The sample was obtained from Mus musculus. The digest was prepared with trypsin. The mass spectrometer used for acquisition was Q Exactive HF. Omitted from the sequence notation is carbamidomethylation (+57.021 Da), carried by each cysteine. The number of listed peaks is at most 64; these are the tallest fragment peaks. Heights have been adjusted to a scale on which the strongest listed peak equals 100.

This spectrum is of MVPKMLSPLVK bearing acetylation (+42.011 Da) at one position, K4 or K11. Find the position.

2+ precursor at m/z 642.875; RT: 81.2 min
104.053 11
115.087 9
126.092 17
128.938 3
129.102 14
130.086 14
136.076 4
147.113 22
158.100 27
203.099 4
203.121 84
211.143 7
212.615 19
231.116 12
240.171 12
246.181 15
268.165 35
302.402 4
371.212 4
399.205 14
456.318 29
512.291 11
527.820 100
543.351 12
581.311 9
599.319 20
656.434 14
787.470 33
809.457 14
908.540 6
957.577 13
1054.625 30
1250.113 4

Looking at y1 at 147.113, y4 at 456.318 and y7 at 787.470, the match is with K4, not with K11. Modification site K4, peptide MVPK(ac)MLSPLVK.

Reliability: 0.99
Interpreted peaks: 104.053 = immonium M, 126.092 = immonium K(ac)-NH3, 129.102 = y1-H2O, 130.086 = y1-NH3, 147.113 = y1, 203.121 = a2, 211.143 = internal PL, 231.116 = b2, 240.171 = internal PK(ac)-CO, 246.181 = y2, 268.165 = internal PK(ac), 399.205 = internal PK(ac)M, 456.318 = y4, 512.291 = internal PK(ac)ML, 527.820 = y9++, 543.351 = y5, 599.319 = internal PK(ac)MLS, 656.434 = y6, 787.470 = y7, 957.577 = y8, 1054.625 = y9